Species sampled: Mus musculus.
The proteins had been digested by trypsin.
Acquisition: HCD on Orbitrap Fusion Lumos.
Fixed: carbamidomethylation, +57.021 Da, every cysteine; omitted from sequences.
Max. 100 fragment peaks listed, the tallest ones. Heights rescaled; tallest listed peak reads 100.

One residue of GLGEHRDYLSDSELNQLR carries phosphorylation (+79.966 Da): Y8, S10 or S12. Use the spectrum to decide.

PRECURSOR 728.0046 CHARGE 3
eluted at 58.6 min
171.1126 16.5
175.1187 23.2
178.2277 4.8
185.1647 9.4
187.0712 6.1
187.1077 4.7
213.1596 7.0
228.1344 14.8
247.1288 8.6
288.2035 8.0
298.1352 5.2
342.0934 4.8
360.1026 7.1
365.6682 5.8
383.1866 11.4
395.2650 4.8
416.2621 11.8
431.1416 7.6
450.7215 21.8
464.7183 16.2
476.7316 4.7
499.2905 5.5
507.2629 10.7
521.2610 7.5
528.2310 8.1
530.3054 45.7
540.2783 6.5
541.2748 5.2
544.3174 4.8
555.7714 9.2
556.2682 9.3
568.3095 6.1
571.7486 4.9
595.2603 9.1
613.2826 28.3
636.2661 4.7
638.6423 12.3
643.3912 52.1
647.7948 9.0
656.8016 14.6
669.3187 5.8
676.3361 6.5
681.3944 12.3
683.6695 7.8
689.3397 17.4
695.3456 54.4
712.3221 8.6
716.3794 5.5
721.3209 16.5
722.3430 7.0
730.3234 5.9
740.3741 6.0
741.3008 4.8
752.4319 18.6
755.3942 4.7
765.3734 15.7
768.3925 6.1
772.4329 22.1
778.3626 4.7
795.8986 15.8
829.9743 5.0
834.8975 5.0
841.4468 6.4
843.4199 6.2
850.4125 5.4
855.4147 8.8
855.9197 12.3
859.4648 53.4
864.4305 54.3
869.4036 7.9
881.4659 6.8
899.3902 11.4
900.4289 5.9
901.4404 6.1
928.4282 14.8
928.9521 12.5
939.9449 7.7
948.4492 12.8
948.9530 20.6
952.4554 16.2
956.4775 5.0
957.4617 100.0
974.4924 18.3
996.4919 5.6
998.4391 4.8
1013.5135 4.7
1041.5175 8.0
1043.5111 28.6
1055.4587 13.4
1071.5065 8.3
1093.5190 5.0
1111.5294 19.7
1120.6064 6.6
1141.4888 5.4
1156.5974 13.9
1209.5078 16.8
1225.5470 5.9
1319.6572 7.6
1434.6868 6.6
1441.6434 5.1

The evidence from b8^2 at 464.7183, b8 at 928.4282 and b9 at 1041.5175 fits S10 and not Y8. Supporting ion data: y7 at 859.4648 and y8 at 974.4924. Fit: S10, not S12. GLGEHRDYLS(ph)DSELNQLR, modified at S10.

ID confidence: 0.99
Peak assignments: y1 at 175.1187, y2 at 288.2035, y3 at 416.2621, y4 at 530.3054, y5 at 643.3912, y6 at 772.4329, y7 at 859.4648, y8 at 974.4924, y9 at 1141.4888, b2 at 171.1126, b3 at 228.1344, b7^2 at 383.1866, b8 at 928.4282, b8^2 at 464.7183, b9 at 1041.5175, b9^2 at 521.2610, y7-H2O at 841.4468, y8-H2O at 956.4775, y8-NH3 at 957.4617, y9-H3PO4 at 1043.5111, y10-H3PO4 at 1156.5974, y11-H3PO4 at 1319.6572, y12-H3PO4 at 1434.6868, y13-H3PO4^2 at 795.8986, y14-H3PO4^2 at 864.4305, y15-H3PO4^2 at 928.9521, b10-H3PO4^2 at 555.7714, b11-H3PO4^2 at 613.2826, b12-H3PO4^2 at 656.8016, b13-H3PO4 at 1441.6434, b13-H3PO4^2 at 721.3209, a8 at 900.4289, a9 at 1013.5135, precursor-H3PO4^3 at 695.3456, int(GE) at 187.0712, b10-H3PO4^2 iso1 at 556.2682, a8 iso1 at 901.4404